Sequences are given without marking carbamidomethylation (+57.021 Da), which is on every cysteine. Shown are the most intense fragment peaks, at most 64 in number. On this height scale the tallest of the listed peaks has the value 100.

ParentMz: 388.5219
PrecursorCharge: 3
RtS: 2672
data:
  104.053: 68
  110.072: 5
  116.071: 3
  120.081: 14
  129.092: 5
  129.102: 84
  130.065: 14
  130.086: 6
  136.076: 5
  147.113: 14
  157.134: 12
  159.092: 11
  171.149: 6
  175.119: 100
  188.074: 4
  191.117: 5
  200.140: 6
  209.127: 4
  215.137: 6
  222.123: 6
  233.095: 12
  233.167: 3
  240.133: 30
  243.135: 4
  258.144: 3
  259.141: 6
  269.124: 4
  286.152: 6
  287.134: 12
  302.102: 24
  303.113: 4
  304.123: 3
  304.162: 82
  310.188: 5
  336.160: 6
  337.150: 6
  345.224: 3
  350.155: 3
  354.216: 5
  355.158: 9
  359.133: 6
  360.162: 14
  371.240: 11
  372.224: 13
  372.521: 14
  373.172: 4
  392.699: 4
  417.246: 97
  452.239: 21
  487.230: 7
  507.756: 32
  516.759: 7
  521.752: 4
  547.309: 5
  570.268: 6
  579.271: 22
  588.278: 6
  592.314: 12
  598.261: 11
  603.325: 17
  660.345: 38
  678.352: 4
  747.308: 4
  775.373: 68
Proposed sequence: MEKDGWIER (0.99)
PTMs: none
Calculated monoisotopic mass: 1162.5441 Da
Matched intensity: 62%
Cleavages seen: 8 of 8
Organism: Liquorilactobacillus hordei
Order not shown by the fragments: none
Matched peaks: y1 +R 175.119, y2 +E 304.162, y3 +I 417.246, y3 2+ 209.127, y4 +W 603.325, y5 +G 660.345, y6 +D 775.373, y7 2+ +K 452.239, y8 2+ +E 516.759, b6 747.308, y2-H2O 286.152, y2-NH3 287.134, y8-H2O 2+ 507.756, a2 233.095, IE-CO internal 215.137, EK-H2O internal 240.133, IE internal 243.135, EK internal 258.144, EKD-H2O internal 355.158, DGW internal 359.133, EKD internal 373.172, KDGW internal 487.230, imm. M 104.053, imm. W 159.092

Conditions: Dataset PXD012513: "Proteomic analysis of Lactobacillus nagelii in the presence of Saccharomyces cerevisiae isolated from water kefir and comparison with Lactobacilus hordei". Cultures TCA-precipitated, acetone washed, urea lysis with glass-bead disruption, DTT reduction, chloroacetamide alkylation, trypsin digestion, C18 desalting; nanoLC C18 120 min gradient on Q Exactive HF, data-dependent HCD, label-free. Conditions of this sample: organism: Liquorilactobacillus hordei; strain: TMW 1.1822; material: whole culture cells; treatment: none (single culture); time: 10 hour; medium: water kefir medium. The digestion used trypsin. The fragmentation method was HCD, and the measurements were made on Q Exactive HF.